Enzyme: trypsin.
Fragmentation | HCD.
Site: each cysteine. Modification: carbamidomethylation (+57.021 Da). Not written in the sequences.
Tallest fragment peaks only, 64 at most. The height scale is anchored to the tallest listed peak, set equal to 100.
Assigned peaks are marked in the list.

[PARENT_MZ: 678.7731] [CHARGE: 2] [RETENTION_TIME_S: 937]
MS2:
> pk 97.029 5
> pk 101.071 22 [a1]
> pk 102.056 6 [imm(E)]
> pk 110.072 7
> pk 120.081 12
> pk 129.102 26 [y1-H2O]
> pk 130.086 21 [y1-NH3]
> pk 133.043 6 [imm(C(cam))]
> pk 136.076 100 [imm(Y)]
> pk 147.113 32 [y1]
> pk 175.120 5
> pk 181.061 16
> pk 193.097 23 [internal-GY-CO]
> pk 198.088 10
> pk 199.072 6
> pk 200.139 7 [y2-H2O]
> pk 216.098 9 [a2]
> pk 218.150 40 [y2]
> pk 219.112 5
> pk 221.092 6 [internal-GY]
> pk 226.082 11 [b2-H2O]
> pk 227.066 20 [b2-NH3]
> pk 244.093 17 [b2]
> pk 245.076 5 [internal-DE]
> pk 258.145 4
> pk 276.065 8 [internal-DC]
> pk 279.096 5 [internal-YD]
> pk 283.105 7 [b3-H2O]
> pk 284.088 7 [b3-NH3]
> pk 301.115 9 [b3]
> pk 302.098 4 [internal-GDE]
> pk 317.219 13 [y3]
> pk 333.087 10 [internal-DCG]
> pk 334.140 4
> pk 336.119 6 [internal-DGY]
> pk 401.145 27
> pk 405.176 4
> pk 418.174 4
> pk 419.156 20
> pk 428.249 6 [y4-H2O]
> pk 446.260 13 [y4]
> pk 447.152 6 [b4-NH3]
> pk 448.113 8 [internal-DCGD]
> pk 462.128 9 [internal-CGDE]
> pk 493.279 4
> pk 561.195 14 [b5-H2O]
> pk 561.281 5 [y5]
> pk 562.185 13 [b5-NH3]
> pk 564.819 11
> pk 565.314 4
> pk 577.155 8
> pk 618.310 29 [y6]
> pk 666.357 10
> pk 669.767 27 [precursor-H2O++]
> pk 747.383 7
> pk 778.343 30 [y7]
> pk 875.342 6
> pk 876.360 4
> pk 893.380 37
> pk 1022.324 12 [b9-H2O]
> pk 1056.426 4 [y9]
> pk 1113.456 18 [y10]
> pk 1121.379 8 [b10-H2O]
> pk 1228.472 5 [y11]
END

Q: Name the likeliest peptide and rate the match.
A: QDGYDCGDEVAK
Assignment confidence: very strong